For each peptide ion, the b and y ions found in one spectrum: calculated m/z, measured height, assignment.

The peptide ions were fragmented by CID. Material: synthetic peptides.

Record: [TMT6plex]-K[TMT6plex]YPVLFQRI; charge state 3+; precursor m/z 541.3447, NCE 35
375.749[100] = b2²⁺
676.414[91] = y5
473.810[82] = b4²⁺
872.535[55] = y7
294.218[45] = b1²⁺
530.352[45] = b5²⁺
603.886[36] = b6²⁺
667.915[36] = b7²⁺
563.330[18] = y4
424.276[9] = b3²⁺
1035.599[9] = y8

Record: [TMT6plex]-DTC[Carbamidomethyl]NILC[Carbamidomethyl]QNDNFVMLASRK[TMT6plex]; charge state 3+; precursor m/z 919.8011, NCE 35
647.879[100] = y9²⁺
833.402[56] = b5
946.487[50] = b6
720.318[40] = b4
963.000[40] = y14²⁺
1207.103[35] = y18²⁺
1463.646[27] = b10
934.571[24] = y6
1106.517[20] = b7
376.276[19] = y1
690.446[17] = y4
803.530[17] = y5
1033.639[17] = y7
1294.750[17] = y9
826.443[15] = y12²⁺
1191.564[15] = b18²⁺
345.197[14] = b1
762.414[14] = y11²⁺
1076.564[13] = y16²⁺
1019.542[12] = y15²⁺
1156.579[12] = y17²⁺
619.409[11] = y3
906.458[11] = y13²⁺
590.857[9] = y8²⁺
705.392[9] = y10²⁺
1234.576[9] = b8
606.275[8] = b3
402.269[7] = y5²⁺
1180.707[7] = y8
446.245[6] = b2
1348.619[5] = b9
1523.820[5] = y11
467.789[4] = y6²⁺
517.323[4] = y7²⁺
1409.777[4] = y10
532.377[3] = y2
1651.879[3] = y12
1811.909[3] = y13
310.208[2] = y3²⁺
1577.689[2] = b11
1924.993[2] = y14
345.727[1] = y4²⁺
1724.757[1] = b12
1823.825[1] = b13

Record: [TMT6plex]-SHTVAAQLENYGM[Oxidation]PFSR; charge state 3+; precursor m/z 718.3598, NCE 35
824.404[100] = b13²⁺
506.272[58] = y4
462.759[45] = b7²⁺
519.301[32] = b8²⁺
640.843[32] = b10²⁺
750.886[25] = b12²⁺
583.822[22] = b9²⁺
710.329[21] = y6
946.464[20] = b15²⁺
654.377[16] = b4
987.435[15] = y8
873.392[12] = y7
363.211[11] = b5²⁺
796.451[11] = b6
398.729[10] = b6²⁺
1116.478[10] = y9
924.510[9] = b7
653.308[8] = y5
989.980[7] = b16²⁺
494.221[6] = y8²⁺
725.414[6] = b5
262.151[4] = y2
1280.680[4] = b10
454.261[3] = b2
555.309[3] = b3
615.285[3] = y10²⁺
679.314[3] = y11²⁺
722.375[3] = b11²⁺
1037.594[3] = b8
1229.562[3] = y10
278.158[2] = b3²⁺
327.157[2] = y5²⁺
799.885[2] = y14²⁺
1166.637[2] = b9
409.219[1] = y3

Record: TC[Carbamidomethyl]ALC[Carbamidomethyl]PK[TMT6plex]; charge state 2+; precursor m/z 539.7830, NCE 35
473.328[100] = y2
633.359[53] = y3
606.237[36] = b5
446.207[30] = b4
333.123[19] = b3
817.480[17] = y5
746.443[13] = y4
262.086[9] = b2
376.276[8] = y1
409.244[5] = y5²⁺
489.259[4] = y6²⁺
703.290[4] = b6

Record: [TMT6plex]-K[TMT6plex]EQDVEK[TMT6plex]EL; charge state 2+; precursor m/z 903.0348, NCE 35
846.513[100] = y5
959.556[63] = b4
837.487[47] = b8²⁺
618.402[24] = y3
772.966[24] = b7²⁺
1187.667[22] = b6
716.471[14] = b2
1218.641[12] = y8
587.428[11] = b1
1089.599[8] = y7
747.445[7] = y4
844.529[7] = b3
961.540[7] = y6
1058.625[7] = b5
480.282[3] = b4²⁺
594.337[3] = b6²⁺

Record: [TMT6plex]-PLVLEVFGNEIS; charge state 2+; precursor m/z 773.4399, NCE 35
880.570[100] = b6
1027.639[57] = b7
666.309[52] = y6
652.460[26] = b4
781.502[26] = b5
1327.746[22] = b10
519.241[17] = y5
539.375[13] = b3
894.420[13] = y8
1198.703[13] = b9
440.307[9] = b2
462.219[9] = y4
1007.504[9] = y9
1084.660[4] = b8